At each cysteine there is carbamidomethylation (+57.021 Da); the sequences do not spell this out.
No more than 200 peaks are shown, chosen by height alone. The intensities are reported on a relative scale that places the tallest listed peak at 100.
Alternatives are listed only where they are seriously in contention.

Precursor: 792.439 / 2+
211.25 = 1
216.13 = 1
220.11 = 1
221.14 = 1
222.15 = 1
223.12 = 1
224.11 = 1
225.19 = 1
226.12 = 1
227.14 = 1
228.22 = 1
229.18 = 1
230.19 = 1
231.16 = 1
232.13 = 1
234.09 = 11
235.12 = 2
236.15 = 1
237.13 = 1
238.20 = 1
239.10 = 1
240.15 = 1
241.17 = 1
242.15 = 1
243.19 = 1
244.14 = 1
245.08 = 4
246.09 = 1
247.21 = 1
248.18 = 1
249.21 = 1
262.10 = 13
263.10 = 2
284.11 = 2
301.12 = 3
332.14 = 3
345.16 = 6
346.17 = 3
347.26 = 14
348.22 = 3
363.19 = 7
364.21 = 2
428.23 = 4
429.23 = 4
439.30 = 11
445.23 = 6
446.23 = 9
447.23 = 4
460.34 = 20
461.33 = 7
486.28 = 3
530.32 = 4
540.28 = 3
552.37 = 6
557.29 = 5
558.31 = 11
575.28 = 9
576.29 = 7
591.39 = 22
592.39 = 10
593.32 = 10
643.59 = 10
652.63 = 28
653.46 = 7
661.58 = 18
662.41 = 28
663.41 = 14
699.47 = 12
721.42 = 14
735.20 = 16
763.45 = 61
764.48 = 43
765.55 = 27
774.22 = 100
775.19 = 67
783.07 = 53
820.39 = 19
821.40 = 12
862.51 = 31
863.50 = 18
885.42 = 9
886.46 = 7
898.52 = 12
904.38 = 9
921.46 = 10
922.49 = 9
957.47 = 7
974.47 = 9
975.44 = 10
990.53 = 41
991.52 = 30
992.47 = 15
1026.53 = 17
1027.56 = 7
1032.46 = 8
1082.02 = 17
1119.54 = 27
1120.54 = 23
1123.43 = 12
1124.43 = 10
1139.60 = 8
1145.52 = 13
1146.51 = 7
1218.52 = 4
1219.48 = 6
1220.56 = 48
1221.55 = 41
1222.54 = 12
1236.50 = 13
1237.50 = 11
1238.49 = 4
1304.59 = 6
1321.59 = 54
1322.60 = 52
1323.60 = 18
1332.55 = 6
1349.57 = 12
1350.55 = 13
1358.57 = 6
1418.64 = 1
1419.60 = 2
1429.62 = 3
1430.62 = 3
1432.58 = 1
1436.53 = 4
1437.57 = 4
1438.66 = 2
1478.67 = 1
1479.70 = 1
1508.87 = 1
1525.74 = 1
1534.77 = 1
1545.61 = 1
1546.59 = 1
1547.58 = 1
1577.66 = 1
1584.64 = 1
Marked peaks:
439.30: y4
552.37: y5
699.47: y6
898.52: y8
1026.53: y9
1139.60: y10
332.14: b3
445.23: b4
558.31: b5
885.42: b8
1032.46: b9
1145.52: b10
1358.57: b12
1429.62: b13
428.23: b4-NH3
540.28: b5-H2O
530.32: a5
783.07: parent-H2O++
1027.56: y9 13C
1146.51: b10 13C
1430.62: b13 13C
Candidate peptides:
#1 AMEIIQQAFINVAK[+8.0142], 60%
#2 other, 40%

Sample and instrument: The specimen is from Homo sapiens. Digestion enzyme: trypsin. Note that the instrument was LTQ Orbitrap Velos. Low-resolution MS/MS; allow 0.5 m/z on fragment masses.